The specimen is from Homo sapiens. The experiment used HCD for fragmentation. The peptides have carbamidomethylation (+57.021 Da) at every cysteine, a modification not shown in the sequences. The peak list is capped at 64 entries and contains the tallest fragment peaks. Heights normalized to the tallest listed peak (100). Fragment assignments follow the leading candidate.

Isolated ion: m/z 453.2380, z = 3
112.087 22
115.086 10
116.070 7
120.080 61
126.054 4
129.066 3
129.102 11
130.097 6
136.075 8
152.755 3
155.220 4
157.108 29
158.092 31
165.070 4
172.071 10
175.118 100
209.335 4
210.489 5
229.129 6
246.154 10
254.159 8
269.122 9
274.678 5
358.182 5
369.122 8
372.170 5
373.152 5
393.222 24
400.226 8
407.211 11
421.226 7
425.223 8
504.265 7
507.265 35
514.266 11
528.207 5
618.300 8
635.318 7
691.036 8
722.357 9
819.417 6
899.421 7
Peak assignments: y1+ (175.118), y2+ (246.154), y3+ (393.222), y4+ (507.265), y5+ (635.318), y6+ (722.357), y7+ (819.417), y1-H2O+ (157.108), y1-NH3+ (158.092), y2-NH3+ (229.129), y5-NH3+ (618.300), y8-NH3+ (899.421), b2-NH3+ (269.122), b3-NH3+ (425.223), int RP (254.159), R-NH3 immonium (112.087), F immonium (120.080)
Leading candidate: (ac)-SRRPPSQNFAR
Estimated confidence: firm, 99%
Modifications: acetylation on the N-terminus
Molecular formula: C57H92N22O17
Calculated monoisotopic mass: 1356.7011 Da
Error: -6.6 ppm
Explained intensity: 70%
Bonds covered: 7 of 10
Protein match: EF-hand calcium-binding domain-containing protein 4A (CRACR2B, Q8N4Y2)
Position in protein: 225-235
Taxon: Homo sapiens
Order not shown by the fragments: S1-P4